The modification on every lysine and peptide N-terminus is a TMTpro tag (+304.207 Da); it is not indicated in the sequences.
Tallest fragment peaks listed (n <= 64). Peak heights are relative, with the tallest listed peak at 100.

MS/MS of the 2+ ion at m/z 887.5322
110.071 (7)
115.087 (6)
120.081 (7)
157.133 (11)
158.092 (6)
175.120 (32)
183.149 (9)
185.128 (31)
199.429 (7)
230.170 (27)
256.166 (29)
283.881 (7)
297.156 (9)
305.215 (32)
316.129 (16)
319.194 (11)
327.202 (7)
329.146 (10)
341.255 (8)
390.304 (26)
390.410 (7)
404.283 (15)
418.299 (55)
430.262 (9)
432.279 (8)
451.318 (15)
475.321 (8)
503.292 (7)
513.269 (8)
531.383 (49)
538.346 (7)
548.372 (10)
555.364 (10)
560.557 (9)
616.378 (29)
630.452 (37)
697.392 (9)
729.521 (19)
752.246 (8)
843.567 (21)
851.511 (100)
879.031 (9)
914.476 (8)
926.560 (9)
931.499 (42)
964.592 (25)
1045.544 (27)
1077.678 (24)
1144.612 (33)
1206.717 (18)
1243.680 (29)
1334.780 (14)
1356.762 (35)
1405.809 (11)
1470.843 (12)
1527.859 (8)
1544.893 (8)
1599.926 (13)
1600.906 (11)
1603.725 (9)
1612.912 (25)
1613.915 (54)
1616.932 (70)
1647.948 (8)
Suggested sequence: LLVVNPW(diox)LTQVR
Confidence in the match: 90%
Elemental formula: C76[13C]7H137N19[15N]2O21
Calculated monoisotopic mass: 1773.0473 Da
Precursor error: +1.4 ppm
Bond coverage: 8 of 11
Organism: Mus musculus
Neutral mass: 1773.050 Da
Order not shown by the fragments: P6-W7, T9-V11
Peak annotations: 418.299 (b1); 531.383 (b2); 931.499 (y7); 630.452 (b3); 1356.762 (y11); 1144.612 (y9); 175.120 (y1); 305.215 (intact tag); 1243.680 (y10); 616.378 (y5); 1045.544 (y8); 390.304 (a1); 843.567 (b5); 729.521 (b4); 914.476 (y7-NH3); 503.292 (y4); 158.092 (y1-NH3)

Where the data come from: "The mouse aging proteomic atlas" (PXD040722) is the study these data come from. Sample: Mus musculus. Recorded for this sample: strain: C57BL/6J; genotype: wild type; mixed in run: ages 6, 15, 24 and 30 months. Protease: trypsin. The mass spectrometer was Orbitrap Fusion Lumos.